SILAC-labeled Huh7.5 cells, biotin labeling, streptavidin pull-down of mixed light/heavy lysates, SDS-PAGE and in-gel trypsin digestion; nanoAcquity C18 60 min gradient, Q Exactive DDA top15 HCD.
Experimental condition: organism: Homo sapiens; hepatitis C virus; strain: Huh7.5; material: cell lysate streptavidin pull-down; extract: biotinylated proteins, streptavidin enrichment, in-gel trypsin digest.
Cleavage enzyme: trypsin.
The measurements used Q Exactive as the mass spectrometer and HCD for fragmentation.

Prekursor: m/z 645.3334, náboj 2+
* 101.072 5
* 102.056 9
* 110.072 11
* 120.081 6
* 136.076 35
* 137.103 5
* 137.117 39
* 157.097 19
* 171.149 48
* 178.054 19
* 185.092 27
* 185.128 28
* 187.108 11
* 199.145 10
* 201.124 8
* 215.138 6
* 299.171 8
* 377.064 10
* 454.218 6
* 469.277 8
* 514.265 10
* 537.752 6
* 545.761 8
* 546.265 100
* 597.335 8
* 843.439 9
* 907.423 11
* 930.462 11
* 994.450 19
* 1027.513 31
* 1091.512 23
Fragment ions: 101.072 = imm(Q), 136.076 = imm(Y), 157.097 = internal PS-28, 171.149 = a2, 185.092 = internal PS, 185.128 = y1, 199.145 = b2, 299.171 = y2, 454.218 = y7^2, 469.277 = y4, 514.265 = y9-64^2, 537.752 = y9-17^2, 546.265 = y9^2, 597.335 = y5, 843.439 = y7-64, 907.423 = y7, 930.462 = y8-64, 994.450 = y8, 1091.512 = y9
Interpretation: VVPSYM[Oxidation]QAVNR[Label:13C(6)15N(4)]
Posterior probability: 99%
Mods: oxidation on M6 and a heavy SILAC label on R11
Formula: C49[13C]6H90N12[15N]4O17S
Share of listed intensity explained: 71%
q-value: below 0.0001
Source protein: Importin-4 (IPO4, Q8TEX9)
Measured neutral mass: 1288.652 Da